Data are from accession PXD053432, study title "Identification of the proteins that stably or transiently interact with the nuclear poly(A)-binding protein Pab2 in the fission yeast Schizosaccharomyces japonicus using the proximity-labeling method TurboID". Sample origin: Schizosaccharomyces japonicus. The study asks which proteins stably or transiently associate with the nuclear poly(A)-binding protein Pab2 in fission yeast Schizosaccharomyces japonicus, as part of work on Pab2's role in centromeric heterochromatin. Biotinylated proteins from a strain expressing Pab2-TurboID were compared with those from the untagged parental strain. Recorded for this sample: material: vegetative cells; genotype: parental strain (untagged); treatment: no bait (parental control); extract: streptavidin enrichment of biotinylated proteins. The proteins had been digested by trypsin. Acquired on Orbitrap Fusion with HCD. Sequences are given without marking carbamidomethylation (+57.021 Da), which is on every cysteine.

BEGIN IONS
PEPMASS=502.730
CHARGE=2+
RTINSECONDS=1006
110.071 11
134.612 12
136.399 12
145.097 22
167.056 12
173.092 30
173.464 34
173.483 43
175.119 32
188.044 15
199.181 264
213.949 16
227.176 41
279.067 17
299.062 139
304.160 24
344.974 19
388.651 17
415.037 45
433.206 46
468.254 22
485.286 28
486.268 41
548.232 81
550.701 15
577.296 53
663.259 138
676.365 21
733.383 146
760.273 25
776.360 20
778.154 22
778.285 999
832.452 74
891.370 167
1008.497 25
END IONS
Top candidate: LIDDDEER, 99%
PTMs: none; Molecular formula: C40H65N11O19; Theoretical neutral mass: 1003.4458 Da; Share of listed intensity explained: 67%; Bond coverage: 7 of 7; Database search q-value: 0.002; Measured neutral mass: 1003.445 Da; Peptide ends: one end was not made by the enzyme
Fragment annotation: 175.12 (y1+), 304.16 (y2+), 433.21 (y3+), 548.23 (y4+), 663.26 (y5+), 778.29 (y6+), 891.37 (y7+), 227.18 (b2+), 760.27 (y6-H2O+), 199.18 (a2+)